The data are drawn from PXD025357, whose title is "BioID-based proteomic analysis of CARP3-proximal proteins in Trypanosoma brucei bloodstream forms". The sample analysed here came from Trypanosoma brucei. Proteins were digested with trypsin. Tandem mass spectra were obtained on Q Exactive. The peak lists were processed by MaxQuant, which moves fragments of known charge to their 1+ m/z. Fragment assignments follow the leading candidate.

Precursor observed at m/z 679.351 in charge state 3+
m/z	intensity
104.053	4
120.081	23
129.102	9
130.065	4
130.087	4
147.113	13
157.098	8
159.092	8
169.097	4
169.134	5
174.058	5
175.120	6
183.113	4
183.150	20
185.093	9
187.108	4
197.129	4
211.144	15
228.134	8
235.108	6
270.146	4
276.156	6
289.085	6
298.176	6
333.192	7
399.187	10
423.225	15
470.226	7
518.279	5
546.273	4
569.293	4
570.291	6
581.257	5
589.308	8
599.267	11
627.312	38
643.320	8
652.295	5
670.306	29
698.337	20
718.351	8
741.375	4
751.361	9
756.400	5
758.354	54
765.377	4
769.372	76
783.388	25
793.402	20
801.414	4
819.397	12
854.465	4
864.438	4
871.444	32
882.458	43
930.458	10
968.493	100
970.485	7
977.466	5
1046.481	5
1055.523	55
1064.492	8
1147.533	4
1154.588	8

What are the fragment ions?
104.053 → Imm-M
120.081 → Imm-F
129.102 → y1-H2O
130.087 → y1-NH3
147.113 → y1
157.098 → internal SP-CO
169.097 → internal PA
169.134 → a2
183.150 → internal PL-CO
185.093 → internal SP
187.108 → internal VS
197.129 → b2
211.144 → internal PL
270.146 → internal PAT
276.156 → y2
298.176 → internal SPL
399.187 → internal PATE
423.225 → y3
470.226 → internal PATEA
546.273 → internal PLMGF
569.293 → b6
570.291 → y4
599.267 → internal PATEAE
627.312 → y5
698.337 → b7
741.375 → a8
751.361 → b8-H2O
758.354 → y6
769.372 → b8
854.465 → a9
871.444 → y7
882.458 → b9
968.493 → y8
1055.523 → y9
1154.588 → y10

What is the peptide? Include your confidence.
VPATEAEALVSPLMGFFEK
Estimated probability: 0.99

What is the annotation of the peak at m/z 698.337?
Identity of m/z 698.337: b7 - the first 7 residues (VPATEAE), charge 1+.